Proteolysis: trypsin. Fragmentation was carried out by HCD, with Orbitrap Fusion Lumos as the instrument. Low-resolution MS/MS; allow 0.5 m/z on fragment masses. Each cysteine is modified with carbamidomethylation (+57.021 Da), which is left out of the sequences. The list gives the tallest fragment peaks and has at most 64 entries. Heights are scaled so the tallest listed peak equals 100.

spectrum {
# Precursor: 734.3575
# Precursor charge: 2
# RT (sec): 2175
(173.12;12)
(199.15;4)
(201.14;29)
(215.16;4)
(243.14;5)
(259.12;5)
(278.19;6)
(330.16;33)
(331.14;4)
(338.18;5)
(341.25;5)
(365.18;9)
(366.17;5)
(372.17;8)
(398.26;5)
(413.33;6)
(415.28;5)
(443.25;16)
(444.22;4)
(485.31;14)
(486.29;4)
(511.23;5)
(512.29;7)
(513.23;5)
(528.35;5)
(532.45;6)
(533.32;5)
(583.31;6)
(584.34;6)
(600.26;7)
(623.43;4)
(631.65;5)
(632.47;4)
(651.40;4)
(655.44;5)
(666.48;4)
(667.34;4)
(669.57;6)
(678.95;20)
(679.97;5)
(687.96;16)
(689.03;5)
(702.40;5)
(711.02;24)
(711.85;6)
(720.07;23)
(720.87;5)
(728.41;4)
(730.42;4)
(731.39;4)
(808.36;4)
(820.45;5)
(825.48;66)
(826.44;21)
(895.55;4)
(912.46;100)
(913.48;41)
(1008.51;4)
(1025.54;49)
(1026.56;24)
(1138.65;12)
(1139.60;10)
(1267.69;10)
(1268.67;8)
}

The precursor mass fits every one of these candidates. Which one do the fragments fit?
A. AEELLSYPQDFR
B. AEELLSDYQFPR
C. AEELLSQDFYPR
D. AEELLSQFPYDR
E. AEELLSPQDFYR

Answer: E (AEELLSPQDFYR). b and y ions matched in the spectrum: 10 for A, 10 for B, 10 for C, 10 for D and 14 for E.

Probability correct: 0.99
Annotated peaks: 338.18 (y2); 485.31 (y3); 600.26 (y4); 728.41 (y5); 825.48 (y6); 413.33 (y6²⁺); 912.46 (y7); 1025.54 (y8); 1138.65 (y9); 1267.69 (y10); 201.14 (b2); 330.16 (b3); 443.25 (b4); 583.31 (y4-NH3); 808.36 (y6-NH3); 1008.51 (y8-NH3); 173.12 (a2); 415.28 (a4); 528.35 (a5); 444.22 (b4+i); 486.29 (y3+i); 826.44 (y6+i); 913.48 (y7+i); 1026.56 (y8+i); 1139.60 (y9+i); 1268.67 (y10+i)